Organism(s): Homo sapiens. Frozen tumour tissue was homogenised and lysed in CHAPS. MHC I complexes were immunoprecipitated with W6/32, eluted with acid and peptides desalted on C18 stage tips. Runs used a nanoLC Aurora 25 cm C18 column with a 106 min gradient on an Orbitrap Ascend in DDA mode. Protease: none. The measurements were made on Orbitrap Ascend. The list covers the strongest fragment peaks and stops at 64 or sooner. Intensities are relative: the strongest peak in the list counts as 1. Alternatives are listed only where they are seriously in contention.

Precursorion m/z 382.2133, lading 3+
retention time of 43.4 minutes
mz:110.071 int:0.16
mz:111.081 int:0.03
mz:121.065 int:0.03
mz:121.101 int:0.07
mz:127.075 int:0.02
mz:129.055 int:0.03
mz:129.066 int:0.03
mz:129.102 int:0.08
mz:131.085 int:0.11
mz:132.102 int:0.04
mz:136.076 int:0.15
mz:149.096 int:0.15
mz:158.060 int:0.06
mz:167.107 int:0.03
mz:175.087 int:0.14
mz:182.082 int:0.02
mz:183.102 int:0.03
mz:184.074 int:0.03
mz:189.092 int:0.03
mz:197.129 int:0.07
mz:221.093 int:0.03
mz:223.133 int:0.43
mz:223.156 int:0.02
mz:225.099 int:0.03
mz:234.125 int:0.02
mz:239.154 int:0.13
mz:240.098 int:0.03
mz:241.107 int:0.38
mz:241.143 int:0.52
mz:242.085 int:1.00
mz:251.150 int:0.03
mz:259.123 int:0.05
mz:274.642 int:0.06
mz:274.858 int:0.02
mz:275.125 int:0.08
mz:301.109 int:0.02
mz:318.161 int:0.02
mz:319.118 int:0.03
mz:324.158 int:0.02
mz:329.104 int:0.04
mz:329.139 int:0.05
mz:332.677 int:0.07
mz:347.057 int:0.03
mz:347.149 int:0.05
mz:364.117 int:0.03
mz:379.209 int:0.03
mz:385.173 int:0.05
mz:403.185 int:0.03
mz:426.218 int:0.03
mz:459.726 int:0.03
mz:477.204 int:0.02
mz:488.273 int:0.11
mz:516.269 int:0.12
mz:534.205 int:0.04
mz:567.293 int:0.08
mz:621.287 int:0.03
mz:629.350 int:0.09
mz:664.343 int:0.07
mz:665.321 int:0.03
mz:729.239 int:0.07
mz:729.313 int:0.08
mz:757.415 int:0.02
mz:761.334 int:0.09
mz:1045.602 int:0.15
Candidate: HHQILQQQI
Match confidence: fairly confident, 90%
Modifications: none; Elemental formula: C50H81N17O14; Intensity explained: 13%; Cleavages seen: 6 of 8; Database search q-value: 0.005; Source protein: Serine/threonine-protein kinase SIK3 (SIK3, Q9Y2K2); Protein positions: 686-694; Order taken from the database: none
Peak identities: imm H 110.07; y1+ 132.10; b2+ 275.13; b6++ 379.21; b3-H2O+ 385.17; b3+ 403.19; a4+ 488.27; b4+ 516.27; b5+ 629.35; b6+ 757.42